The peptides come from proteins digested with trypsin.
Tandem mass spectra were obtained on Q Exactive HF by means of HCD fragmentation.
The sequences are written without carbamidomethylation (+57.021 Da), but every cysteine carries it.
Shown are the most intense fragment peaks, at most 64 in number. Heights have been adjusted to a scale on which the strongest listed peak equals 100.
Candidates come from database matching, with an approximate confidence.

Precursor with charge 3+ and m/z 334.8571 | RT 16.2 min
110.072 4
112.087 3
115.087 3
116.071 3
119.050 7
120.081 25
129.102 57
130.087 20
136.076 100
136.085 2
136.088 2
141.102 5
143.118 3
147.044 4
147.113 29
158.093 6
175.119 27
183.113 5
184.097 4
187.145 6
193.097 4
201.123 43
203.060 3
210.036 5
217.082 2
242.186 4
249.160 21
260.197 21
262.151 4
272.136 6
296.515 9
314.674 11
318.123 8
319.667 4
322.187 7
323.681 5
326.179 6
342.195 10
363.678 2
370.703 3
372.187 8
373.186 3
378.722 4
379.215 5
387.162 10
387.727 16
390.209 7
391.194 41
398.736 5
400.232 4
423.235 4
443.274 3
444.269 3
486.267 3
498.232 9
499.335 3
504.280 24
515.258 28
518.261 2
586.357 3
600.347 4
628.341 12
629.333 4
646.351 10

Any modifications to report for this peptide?
No reportable modification.

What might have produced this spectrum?
DLKDRDIK
Reliability: 0.99
Other possibilities: none

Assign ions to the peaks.
imm R-17: 112.087
y1-18: 129.102
y1-17: 130.087
y1: 147.113
a2: 201.123
y2-18: 242.186
y2: 260.197
y7(3+): 296.515
b5(2+): 314.674
y5(2+): 323.681
b6-17(2+): 363.678
b6(2+): 372.187
y6-18(2+): 378.722
y6-17(2+): 379.215
int. DRD: 387.162
y6(2+): 387.727
int. KDR: 400.232
y7(2+): 444.269
int. KDRD: 515.258
a5: 600.347
b5: 628.341
y5: 646.351